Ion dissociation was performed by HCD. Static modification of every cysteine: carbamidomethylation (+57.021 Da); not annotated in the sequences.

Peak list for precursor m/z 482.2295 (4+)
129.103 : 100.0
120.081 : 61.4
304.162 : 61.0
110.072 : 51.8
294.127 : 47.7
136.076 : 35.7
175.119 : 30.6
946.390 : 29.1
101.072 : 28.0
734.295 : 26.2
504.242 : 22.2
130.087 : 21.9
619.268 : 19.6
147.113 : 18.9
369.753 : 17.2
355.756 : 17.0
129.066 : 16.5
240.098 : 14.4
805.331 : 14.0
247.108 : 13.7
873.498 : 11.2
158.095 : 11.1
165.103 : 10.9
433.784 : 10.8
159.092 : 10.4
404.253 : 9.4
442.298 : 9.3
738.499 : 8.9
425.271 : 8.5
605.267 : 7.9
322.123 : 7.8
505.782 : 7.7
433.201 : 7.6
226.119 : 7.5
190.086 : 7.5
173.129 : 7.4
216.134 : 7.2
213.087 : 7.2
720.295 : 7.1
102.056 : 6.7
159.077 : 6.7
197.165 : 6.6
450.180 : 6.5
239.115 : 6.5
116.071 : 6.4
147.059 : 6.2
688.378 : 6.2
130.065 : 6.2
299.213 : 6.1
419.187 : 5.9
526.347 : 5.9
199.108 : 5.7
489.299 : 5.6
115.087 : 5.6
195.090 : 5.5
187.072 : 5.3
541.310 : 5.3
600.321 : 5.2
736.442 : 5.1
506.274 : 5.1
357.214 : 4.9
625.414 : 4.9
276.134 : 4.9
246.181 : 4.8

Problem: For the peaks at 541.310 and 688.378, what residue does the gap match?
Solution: A gap of 147.068 fits phenylalanine (F), residue mass 147.068.

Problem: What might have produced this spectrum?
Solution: [Carbamyl]-MFQYDSTHGKFHGTVK - near certain, 99%

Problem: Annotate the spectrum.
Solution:
immonium Q: 101.072
immonium H: 110.072
immonium F: 120.081
y1-H2O: 129.103
y1-NH3: 130.087
immonium Y: 136.076
a1: 147.059
y1: 147.113
y2: 246.181
a2: 294.127
b2: 322.123
y4: 404.253
b3: 450.180
y9++: 505.782
y5: 541.310
y6: 688.378
y8: 873.498

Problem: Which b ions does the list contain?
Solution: b2 and b3.

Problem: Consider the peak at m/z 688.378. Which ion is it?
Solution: The identity of the m/z 688.378 peak is y6: the last 6 residues (FHGTVK), charge 1+.

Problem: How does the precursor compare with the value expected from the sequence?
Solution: m/z calculated: 482.2295. Resulting error: -0.1 ppm.